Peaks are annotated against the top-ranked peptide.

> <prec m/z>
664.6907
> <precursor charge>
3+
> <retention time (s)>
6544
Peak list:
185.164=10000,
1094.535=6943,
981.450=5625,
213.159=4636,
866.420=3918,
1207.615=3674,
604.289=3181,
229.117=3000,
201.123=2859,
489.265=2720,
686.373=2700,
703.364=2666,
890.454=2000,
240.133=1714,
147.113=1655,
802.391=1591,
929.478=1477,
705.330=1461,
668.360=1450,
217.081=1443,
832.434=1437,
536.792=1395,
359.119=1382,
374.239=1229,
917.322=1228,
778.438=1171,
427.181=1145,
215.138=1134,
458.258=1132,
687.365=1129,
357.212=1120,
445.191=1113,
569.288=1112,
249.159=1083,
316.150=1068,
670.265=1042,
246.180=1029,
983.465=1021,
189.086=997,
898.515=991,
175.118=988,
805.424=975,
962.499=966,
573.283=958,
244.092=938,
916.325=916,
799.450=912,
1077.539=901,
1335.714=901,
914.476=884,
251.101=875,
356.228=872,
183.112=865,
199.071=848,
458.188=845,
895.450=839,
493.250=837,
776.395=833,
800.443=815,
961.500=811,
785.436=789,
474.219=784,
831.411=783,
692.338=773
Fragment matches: 147.113 y1+ +K, 246.180 y2+ +V, 374.239 y3+ +Q, 489.265 y4+ +D, 604.289 y5+ +D, 703.364 y6+ +V, 866.420 y7+ +Y, 981.450 y8+ +D, 1094.535 y9+ +I, 1207.615 y10+ +I, 1335.714 y11+ +K, 668.360 y11++, 776.395 y13++ +SE, 890.454 y15++ +VE, 213.159 b2+ +IV, 785.436 b7+, 898.515 b8+ +I, 356.228 y3-H2O+, 357.212 y3-NH3+, 686.373 b12-NH3++, 914.476 b16-H2O++, 185.164 a2+, 189.086 int. ES-CO, 199.071 int. ES-H2O, 201.123 int. VE-CO, 217.081 int. ES, 229.117 int. VE, 244.092 int. DQ, 316.150 int. VES, 359.119 int. DDQ, 445.191 int. VESE, 458.188 int. VDDQ, 458.258 int. SEKI, 474.219 int. ESEK
Interpretation: IVVESEKIIDYVDDQVK [99%]
Formula: C89H146N20O31; Bond coverage: 13 of 16; Observed mass: 1991.050 Da

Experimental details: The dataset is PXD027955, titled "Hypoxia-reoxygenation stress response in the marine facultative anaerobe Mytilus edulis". The sample was taken from Mytilus edulis. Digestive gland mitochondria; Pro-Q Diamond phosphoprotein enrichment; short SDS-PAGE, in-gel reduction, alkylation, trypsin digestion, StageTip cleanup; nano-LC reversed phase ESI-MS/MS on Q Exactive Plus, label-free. The sample: material: digestive gland mitochondria; extract: phosphoprotein enrichment; treatment: hypoxia-reoxygenation (10 min anoxia, 15 min reoxygenation). The protease used was trypsin.